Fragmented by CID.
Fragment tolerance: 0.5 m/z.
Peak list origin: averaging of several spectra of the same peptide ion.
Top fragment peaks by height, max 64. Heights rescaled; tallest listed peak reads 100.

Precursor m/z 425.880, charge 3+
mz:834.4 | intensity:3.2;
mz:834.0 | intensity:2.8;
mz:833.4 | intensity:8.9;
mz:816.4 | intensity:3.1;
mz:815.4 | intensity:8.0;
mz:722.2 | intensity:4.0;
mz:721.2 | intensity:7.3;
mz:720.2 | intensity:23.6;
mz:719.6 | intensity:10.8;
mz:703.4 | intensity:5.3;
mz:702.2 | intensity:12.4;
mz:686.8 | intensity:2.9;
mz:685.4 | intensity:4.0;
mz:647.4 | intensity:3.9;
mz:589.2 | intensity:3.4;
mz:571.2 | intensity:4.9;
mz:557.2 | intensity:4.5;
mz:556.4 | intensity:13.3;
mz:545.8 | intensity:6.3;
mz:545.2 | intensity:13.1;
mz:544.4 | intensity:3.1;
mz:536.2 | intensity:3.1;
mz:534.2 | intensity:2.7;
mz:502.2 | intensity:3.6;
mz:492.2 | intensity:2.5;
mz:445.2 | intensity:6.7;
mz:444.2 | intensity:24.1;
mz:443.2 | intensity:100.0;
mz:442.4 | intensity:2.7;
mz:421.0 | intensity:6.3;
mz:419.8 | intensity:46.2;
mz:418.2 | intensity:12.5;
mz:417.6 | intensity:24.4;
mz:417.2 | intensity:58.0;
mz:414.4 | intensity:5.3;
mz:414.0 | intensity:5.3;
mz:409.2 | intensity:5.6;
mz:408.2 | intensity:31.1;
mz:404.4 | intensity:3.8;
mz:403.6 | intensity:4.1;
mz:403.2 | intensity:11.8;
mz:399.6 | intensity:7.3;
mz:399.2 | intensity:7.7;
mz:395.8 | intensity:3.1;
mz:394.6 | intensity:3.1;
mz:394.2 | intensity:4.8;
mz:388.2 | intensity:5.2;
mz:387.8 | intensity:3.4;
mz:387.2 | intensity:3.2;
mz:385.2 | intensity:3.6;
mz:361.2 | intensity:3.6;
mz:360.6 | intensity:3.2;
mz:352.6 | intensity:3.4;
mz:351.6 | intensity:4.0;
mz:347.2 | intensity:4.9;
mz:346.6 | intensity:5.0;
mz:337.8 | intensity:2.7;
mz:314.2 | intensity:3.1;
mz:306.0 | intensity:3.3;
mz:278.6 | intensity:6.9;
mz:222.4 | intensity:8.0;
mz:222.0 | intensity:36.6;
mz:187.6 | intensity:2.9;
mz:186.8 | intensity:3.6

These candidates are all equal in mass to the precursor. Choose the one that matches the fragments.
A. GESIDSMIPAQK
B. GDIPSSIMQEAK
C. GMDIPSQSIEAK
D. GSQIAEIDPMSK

The answer is A, GESIDSMIPAQK.

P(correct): 0.99
What each peak is:
- y4++, 222.0
- b4+, 387.2
- b8-H2O++, 408.2
- b8++, 417.2
- precursor-H2O+++, 419.8
- y4+, 443.2
- y4+ 13C, 444.2
- b5+, 502.2
- y10++, 545.2
- y5+, 556.4
- b6+, 589.2
- b7-H2O+, 702.2
- b7+, 720.2
- b7+ 13C, 721.2
- b8+, 833.4